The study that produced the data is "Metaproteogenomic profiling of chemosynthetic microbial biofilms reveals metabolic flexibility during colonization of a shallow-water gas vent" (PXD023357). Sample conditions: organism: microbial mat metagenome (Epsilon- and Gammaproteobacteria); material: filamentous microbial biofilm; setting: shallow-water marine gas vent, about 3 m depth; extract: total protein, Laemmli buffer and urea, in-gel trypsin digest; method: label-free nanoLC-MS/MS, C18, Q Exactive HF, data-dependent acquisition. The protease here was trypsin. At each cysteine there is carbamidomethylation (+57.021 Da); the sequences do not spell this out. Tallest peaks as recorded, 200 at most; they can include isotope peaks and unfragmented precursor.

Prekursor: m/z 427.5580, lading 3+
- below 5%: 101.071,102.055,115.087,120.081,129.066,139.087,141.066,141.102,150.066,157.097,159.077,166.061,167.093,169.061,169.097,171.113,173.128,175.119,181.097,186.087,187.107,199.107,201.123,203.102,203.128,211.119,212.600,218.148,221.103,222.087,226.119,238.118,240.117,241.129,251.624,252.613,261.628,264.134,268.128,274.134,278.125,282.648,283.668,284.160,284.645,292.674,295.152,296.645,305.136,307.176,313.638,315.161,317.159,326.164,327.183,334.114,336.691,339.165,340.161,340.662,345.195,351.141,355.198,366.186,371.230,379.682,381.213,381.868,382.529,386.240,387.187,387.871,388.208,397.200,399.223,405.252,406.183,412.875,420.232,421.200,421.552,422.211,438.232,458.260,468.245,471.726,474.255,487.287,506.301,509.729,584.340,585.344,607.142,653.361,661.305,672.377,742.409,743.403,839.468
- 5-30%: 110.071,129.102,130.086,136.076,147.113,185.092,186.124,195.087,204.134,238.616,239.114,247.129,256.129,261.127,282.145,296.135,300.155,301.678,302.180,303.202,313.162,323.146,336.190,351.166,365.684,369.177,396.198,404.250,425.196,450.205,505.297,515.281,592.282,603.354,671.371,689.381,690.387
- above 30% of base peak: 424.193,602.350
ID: THGQPASPSTLGK (very high, 99%)
Calculated monoisotopic mass: 1279.6521 Da
Share of listed intensity explained: 69%
Residues whose order the peaks leave open: T1-H2, S9-L11
Identified fragments:
424.193	b4
602.350	y6
239.114	b2
129.102	y1-H2O
689.381	y7
204.134	y2
505.297	y5
261.127	b5^2
425.196	b4 13C
301.678	y6^2
110.071	immonium H
147.113	y1
396.198	a4
296.135	b3
603.354	y6 13C
256.129	int PAS
195.087	int HG
130.086	y1-NH3
690.387	y7 13C
323.146	int HGQ
336.190	y7-H2O^2
302.180	y6^2 13C
186.124	y2-H2O
592.282	b6
185.092	int SP
671.371	y7-H2O
167.093	int HG-CO
296.645	b6^2
141.102	int PA-CO
340.161	b7^2
506.301	y5 13C
169.097	int PA
406.183	b4-H2O
157.097	int SP-CO
584.340	y6-H2O
211.119	a2
421.552	prec-H2O^3
839.468	y9-H2O
238.118	int PAS-H2O
186.087	int GQ
399.223	int PSTL
487.287	y5-H2O
201.123	y4-NH3^2
212.600	b4^2
171.113	int LG
159.077	int AS
420.232	y9-H2O^2
742.409	y8-H2O
336.691	y7-H2O^2 13C
379.682	b8-H2O^2
101.071	immonium Q
340.662	b7^2 13C
187.107	y2-NH3
292.674	y6-H2O^2
226.119	int QP
141.066	int AS-H2O
240.117	b2 13C
252.613	b5-NH3^2
661.305	b7-H2O
672.377	y7-H2O 13C
397.200	a4 13C
261.628	b5^2 13C
221.103	b2-H2O
278.125	b3-H2O
585.344	y6-H2O 13C
345.195	y7^2